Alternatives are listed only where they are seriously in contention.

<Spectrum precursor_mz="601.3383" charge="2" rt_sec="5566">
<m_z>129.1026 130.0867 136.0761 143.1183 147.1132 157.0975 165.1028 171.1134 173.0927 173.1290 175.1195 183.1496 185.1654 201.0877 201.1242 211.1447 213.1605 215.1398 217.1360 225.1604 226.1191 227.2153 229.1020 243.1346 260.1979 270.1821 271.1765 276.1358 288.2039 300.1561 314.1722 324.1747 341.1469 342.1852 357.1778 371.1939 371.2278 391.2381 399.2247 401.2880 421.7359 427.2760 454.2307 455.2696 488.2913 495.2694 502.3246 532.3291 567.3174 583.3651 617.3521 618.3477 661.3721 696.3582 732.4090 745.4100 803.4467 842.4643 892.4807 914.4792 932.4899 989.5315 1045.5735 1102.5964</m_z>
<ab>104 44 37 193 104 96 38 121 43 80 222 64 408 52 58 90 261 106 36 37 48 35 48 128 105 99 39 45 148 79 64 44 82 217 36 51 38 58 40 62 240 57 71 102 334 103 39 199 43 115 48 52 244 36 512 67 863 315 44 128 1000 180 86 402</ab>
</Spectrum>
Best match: VGIEAAEMLLR 99%
Mods: none
Molecular formula: C52H92N14O16S
Calculated monoisotopic mass: 1200.6536 Da
Matched intensity: 56%
Backbone bonds with an ion: 10 of 10
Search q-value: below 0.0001
Taxon: Danio rerio
Neutral mass: 1200.662 Da
Order not fixed by the main ion series: none
Fragment annotation:
129.1026	a2
143.1183	int(GI-CO)
157.0975	b2
171.1134	int(GI)
173.0927	int(EA-CO)
175.1195	y1
201.0877	int(EA)
215.1398	int(IE-CO)
243.1346	int(IE)
270.1821	b3
271.1765	y2-NH3
288.2039	y2
300.1561	int(GIE)
314.1722	int(IEA)
371.1939	int(GIEA)
371.2278	a4
399.2247	b4
401.2880	y3
532.3291	y4
661.3721	y5
732.4090	y6
803.4467	y7
932.4899	y8
1045.5735	y9
1102.5964	y10

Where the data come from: The analysed material came from Danio rerio. Cleaved with trypsin. Fragmented by HCD.